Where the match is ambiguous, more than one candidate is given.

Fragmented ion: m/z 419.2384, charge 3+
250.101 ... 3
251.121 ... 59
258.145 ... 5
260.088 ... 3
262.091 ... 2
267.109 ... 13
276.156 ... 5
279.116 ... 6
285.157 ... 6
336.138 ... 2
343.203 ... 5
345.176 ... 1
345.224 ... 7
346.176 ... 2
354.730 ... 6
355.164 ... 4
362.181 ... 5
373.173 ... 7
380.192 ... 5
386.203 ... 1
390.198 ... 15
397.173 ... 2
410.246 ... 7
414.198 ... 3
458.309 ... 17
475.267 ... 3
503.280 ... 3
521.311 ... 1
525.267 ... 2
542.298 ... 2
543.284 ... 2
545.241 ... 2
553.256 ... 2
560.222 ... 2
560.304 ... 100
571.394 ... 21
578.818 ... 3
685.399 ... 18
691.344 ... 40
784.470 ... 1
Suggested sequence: VDGSLVPLKDGR
How sure: fairly high
Theoretical neutral mass: 1254.6932 Da
Observed mass: 1254.693 Da
Order not shown by the fragments: G3-L5, P7-L8, K9-R12
Labelled peaks: 343.203 y6 2+, 475.267 y4, 521.311 y10 2+, 578.818 y11 2+, 685.399 y6, 784.470 y7
Likely also present: FMGINEK, 2+, precursor 419.71. Ions: 276.156 y2, 279.116 b2, 336.138 b3, 390.198 y3, 503.280 y4, 560.304 y5, 691.344 y6

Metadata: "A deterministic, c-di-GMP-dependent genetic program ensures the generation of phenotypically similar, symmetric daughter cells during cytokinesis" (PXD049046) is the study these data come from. Taxonomy: Myxococcus xanthus. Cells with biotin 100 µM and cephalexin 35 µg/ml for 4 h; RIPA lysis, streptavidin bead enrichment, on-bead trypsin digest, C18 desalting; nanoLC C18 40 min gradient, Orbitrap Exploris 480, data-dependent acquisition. Sample conditions: material: cells; treatment: biotin 100 µM and cephalexin 35 µg/ml; time: 4 h; medium: 1% CTT liquid medium; extract: streptavidin enrichment of biotinylated proteins, on-bead tryptic digest. Digestion of the proteins employed trypsin. The instrument in this experiment was Orbitrap Exploris 480; ions were fragmented by HCD.